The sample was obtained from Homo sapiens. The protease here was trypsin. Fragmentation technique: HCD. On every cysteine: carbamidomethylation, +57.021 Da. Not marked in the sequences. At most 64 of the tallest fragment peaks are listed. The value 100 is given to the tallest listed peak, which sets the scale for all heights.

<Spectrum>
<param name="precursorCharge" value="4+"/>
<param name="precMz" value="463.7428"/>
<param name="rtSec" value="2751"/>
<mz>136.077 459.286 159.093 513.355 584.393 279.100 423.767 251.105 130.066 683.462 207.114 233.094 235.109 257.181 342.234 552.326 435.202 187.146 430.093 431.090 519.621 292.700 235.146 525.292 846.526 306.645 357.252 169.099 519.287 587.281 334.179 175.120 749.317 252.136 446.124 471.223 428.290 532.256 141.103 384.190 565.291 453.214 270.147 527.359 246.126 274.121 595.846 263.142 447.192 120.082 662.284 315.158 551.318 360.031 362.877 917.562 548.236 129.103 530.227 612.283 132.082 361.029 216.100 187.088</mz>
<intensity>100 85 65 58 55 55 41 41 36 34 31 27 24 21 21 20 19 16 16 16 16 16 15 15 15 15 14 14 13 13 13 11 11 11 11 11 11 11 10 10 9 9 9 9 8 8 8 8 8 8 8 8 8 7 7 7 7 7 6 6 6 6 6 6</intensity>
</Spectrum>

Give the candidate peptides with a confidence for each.
YDPATNSWAYVAPLKR - 99%

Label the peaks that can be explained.
175.120 y1, 513.355 y4, 257.181 y4++, 584.393 y5, 292.700 y5++, 683.462 y6, 342.234 y6++, 846.526 y7, 423.767 y7++, 917.562 y8, 459.286 y8++, 552.326 y9++, 595.846 y10++, 525.292 y14+++, 279.100 b2, 447.192 b4, 548.236 b5, 662.284 b6, 749.317 b7, 530.227 b5-H2O, 251.105 a2, 141.103 int. PA-CO, 169.099 int. PA, 207.114 int. AY-CO, 216.100 int. TN, 235.109 int. AY, 235.146 int. YV-CO, 246.126 int. SW-CO, 252.136 int. PAT-H2O, 263.142 int. YV, 270.147 int. PAT, 274.121 int. SW, 334.179 int. AYV, 384.190 int. PATN, 471.223 int. PATNS, 136.077 immonium Y, 159.093 immonium W